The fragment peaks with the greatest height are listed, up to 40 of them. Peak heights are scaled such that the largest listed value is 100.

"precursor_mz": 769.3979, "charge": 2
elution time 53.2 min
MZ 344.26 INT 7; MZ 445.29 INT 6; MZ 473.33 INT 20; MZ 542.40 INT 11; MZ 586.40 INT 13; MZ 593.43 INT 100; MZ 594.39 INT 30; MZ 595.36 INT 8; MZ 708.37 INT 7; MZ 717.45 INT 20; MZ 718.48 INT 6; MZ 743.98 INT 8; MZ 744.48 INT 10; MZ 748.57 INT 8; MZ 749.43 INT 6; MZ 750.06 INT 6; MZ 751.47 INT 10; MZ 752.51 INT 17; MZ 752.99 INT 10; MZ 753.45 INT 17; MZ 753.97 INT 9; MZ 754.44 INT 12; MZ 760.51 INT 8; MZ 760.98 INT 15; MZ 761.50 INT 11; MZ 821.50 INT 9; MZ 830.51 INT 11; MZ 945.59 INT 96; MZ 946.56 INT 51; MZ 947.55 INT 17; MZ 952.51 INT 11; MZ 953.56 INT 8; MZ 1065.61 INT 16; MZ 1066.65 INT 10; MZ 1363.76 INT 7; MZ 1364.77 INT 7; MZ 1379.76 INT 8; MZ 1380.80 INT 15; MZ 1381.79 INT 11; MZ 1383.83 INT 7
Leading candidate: [TMT6plex]-NELMLN[Deamidated]SSLMR [confident]
Mods: a TMT 6/10/11-plex tag on the N-terminus and deamidation on N6 | Elemental formula: C61[13C]4H113N16[15N]O21S2 | Precursor error: -2.0 ppm | Bonds covered: 7 of 10 | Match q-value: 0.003 | Measured neutral mass: 1536.781 Da | Order not shown by the fragments: S7-M10
Explained peaks: 593.43 y5; 708.37 y6; 821.50 y7; 952.51 y8; 1065.61 y9; 344.26 b1; 473.33 b2; 586.40 b3; 717.45 b4; 830.51 b5; 945.59 b6; 1363.76 b10; 445.29 a2; 760.51 parent-H2O++; 594.39 y5 isotope; 718.48 b4 isotope; 946.56 b6 isotope; 953.56 y8 isotope; 1066.65 y9 isotope; 1364.77 b10 isotope

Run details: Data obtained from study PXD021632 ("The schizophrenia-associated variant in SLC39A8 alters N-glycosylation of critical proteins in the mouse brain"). Conditions of this sample: organism: Mus musculus; material: cerebral cortex; time: adult; extract: N-glycopeptides (HILIC and multi-lectin enrichment, PNGase F deglycosylated); fraction: 8. enzyme=trypsin. Instrument: Orbitrap Fusion Lumos (fragmentation by CID). Fragments were measured at unit resolution, so match them within 0.5 m/z.